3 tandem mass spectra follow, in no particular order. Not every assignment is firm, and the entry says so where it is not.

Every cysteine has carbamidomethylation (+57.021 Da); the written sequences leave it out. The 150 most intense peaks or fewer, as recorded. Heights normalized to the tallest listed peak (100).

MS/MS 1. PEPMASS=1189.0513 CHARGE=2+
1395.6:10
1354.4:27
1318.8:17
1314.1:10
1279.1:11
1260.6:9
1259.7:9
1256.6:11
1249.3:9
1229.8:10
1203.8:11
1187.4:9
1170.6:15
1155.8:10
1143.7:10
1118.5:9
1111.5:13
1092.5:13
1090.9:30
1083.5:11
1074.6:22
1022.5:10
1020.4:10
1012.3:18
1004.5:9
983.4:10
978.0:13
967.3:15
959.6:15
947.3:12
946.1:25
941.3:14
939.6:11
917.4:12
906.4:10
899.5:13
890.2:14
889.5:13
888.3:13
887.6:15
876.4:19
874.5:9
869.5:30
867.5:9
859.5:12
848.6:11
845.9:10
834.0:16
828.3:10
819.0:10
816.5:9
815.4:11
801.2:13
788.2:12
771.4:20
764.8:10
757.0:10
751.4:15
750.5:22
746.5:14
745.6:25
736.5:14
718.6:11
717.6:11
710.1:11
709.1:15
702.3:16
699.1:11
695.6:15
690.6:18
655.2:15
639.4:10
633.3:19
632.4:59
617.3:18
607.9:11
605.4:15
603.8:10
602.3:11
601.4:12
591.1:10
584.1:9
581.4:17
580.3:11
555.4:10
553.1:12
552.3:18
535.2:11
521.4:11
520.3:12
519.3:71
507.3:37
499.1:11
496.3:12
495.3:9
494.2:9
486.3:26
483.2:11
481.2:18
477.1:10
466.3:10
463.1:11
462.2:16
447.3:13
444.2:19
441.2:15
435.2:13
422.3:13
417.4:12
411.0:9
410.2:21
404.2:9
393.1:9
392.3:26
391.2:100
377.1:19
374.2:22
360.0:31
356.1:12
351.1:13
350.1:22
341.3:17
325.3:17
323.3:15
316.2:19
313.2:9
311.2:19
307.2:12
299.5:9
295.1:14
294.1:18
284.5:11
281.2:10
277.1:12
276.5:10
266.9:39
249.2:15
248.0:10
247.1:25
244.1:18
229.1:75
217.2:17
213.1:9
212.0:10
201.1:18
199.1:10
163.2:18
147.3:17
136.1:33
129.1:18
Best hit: IDMYADGTQDLM(ox)MMIIGAPFK, probability 50% / IDMYADGTQDLMM(ox)MIIGAPFK, probability 45%
These differ only in where the modification sits.
Assigned peaks for the first candidate: 129.1 -> y1-H2O | 136.1 -> imm. Y | 201.1 -> a2 | 229.1 -> b2 | 277.1 -> y2-NH3 | 294.1 -> y2 | 360.0 -> b3 | 391.2 -> y3 | 392.3 -> y3 iso1 | 444.2 -> y4-H2O | 462.2 -> y4 | 519.3 -> y5 | 520.3 -> y5 iso1 | 632.4 -> y6 | 633.3 -> y6 iso1 | 859.5 -> y8-NH3 | 876.4 -> y8

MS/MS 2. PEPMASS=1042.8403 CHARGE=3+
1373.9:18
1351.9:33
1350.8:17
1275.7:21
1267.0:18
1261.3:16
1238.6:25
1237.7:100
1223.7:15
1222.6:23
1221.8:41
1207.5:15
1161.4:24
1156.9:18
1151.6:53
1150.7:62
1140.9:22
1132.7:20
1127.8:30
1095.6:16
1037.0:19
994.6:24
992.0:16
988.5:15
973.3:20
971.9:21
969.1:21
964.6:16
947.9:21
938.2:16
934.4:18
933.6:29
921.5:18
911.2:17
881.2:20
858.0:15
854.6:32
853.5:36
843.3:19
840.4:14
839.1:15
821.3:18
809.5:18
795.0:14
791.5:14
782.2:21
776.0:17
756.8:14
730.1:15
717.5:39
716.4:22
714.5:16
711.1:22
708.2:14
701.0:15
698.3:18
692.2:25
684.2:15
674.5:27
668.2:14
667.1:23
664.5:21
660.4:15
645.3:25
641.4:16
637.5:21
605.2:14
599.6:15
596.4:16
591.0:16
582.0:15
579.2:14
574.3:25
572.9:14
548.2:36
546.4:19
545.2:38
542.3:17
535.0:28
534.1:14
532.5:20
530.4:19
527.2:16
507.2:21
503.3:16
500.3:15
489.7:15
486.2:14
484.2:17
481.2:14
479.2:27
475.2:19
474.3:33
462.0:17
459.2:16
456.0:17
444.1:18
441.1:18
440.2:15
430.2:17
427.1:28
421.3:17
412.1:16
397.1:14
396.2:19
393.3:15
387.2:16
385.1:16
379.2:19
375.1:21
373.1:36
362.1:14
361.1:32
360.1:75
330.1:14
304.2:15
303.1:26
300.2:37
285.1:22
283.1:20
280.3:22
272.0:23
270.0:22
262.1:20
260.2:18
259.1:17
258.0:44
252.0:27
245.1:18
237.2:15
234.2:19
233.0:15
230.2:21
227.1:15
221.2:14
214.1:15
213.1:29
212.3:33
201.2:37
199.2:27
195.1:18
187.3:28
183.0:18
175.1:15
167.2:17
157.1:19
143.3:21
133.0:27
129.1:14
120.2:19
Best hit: VTSSFGFPDFFPCDTAISPSLHAAAQISR, probability 99%
Bond coverage: 12 of 28
Assigned peaks: 120.2 -> imm. F | 175.1 -> y1 | 201.2 -> b2 | 260.2 -> a3 | 262.1 -> y2 | 375.1 -> b4 or y3 | 503.3 -> y4 | 574.3 -> y5 | 579.2 -> b6 | 645.3 -> y6 | 716.4 -> y7 | 853.5 -> y8 | 1150.7 -> y11 | 1151.6 -> y11 iso1 | 1237.7 -> y12 | 1238.6 -> y12 iso1 | 1350.8 -> y13

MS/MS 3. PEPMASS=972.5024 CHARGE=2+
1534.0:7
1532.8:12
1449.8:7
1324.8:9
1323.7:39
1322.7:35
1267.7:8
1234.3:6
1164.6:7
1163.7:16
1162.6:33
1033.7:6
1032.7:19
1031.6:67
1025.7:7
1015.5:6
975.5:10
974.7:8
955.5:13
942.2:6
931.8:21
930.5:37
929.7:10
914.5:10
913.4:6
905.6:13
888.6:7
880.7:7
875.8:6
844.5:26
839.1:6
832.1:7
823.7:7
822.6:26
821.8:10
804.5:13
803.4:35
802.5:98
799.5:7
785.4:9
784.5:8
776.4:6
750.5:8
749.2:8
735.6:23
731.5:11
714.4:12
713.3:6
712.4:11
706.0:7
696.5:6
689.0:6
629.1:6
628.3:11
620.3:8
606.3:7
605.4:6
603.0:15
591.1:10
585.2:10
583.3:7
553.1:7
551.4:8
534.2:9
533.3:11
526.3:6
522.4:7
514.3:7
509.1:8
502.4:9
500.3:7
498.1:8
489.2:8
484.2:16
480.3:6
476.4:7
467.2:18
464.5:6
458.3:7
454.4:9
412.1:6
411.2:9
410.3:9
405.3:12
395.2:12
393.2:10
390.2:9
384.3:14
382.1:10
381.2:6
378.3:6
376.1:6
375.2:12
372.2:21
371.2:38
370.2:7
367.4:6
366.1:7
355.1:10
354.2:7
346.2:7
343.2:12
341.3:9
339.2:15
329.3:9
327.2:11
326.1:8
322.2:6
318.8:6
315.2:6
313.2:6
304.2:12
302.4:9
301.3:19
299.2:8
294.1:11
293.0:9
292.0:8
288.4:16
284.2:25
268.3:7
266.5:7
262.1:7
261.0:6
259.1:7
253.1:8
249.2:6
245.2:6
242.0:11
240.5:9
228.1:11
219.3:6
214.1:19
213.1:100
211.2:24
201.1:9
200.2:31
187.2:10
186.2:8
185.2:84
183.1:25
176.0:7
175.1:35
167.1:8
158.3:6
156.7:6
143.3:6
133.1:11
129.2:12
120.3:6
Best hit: LVAQPLCMTQPTASGTLR, probability 99%
Bond coverage: 11 of 17
Assigned peaks: 175.1 -> y1 | 185.2 -> a2 | 213.1 -> b2 | 284.2 -> b3 | 288.4 -> y2 | 384.3 -> a4 | 533.3 -> y5 | 605.4 -> b6-NH3 | 784.5 -> y8-H2O | 785.4 -> y8-NH3 | 802.5 -> y8 | 803.4 -> y8 iso1 | 930.5 -> y9 | 1031.6 -> y10 | 1032.7 -> y10 iso1 | 1162.6 -> y11 | 1163.7 -> y11 iso1 | 1322.7 -> y12 | 1323.7 -> b12-NH3 | 1324.8 -> b12-NH3 iso1 | 1532.8 -> y14 | 1534.0 -> y14 iso1

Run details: The sample was prepared from Rattus norvegicus. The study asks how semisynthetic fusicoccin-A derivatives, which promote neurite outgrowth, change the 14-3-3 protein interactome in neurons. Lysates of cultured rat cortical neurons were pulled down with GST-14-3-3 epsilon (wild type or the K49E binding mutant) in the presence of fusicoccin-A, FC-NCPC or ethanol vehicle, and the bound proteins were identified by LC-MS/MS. For digestion, trypsin was used. The data come from Orbitrap Fusion. Low-resolution MS/MS; allow 0.5 m/z on fragment masses.